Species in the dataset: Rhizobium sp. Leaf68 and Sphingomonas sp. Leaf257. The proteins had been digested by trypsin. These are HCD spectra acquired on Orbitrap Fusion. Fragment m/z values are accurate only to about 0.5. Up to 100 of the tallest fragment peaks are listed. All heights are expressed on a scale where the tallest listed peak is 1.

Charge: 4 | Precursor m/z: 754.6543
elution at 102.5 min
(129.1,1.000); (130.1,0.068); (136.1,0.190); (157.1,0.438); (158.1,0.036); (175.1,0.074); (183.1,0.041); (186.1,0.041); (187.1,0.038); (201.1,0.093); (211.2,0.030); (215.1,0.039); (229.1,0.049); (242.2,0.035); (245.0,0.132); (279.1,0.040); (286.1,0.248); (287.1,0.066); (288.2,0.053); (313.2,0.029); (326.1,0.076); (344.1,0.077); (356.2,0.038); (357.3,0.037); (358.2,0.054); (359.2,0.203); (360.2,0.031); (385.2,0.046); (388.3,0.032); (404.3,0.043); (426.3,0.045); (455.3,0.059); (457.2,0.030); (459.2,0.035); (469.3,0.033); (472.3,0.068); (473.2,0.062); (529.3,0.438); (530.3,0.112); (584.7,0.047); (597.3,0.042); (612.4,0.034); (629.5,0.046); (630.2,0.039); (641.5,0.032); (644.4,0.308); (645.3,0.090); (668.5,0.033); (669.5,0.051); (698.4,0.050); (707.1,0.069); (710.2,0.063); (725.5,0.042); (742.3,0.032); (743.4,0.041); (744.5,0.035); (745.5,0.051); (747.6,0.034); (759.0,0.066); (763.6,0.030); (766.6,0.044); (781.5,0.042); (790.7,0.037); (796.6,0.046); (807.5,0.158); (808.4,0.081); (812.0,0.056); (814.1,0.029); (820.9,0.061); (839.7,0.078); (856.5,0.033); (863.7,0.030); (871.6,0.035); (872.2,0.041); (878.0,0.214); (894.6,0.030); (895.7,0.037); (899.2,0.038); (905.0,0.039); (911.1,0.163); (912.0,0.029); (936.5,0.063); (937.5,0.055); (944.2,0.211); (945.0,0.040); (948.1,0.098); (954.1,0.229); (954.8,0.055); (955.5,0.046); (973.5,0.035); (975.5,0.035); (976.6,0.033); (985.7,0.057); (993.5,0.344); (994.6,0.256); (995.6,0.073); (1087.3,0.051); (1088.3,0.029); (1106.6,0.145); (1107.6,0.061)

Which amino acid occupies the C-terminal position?
Arginine (R)

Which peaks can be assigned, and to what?
175.1 -> y1 | 359.2 -> y3 | 472.3 -> y4 | 529.3 -> y5 | 644.4 -> y6 | 807.5 -> y7 | 936.5 -> y8 | 993.5 -> y9 | 1106.6 -> y10 | 944.2 -> y17(2+) | 878.0 -> y24(3+) | 911.1 -> y25(3+) | 954.1 -> y26(3+) | 157.1 -> b2 | 286.1 -> b3 | 385.2 -> b4 | 742.3 -> b7 | 955.5 -> b18(2+) | 129.1 -> a2 | 948.1 -> b27(3+) or y26-H2O(3+) | 136.1 -> Imm-Y | 360.2 -> y3 M+1 | 530.3 -> y5 M+1 | 645.3 -> y6 M+1 | 808.4 -> y7 M+1 | 1107.6 -> y10 M+1

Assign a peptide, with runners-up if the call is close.
GVEVDEITGKTPEELKAIIGEYDGLAIR [99%]

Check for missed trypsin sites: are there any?
2, located after K10 and K16.

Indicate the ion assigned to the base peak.
The ion at m/z 129.1 is a2, corresponding to the first 2 residues (GV), charge 1+, minus CO.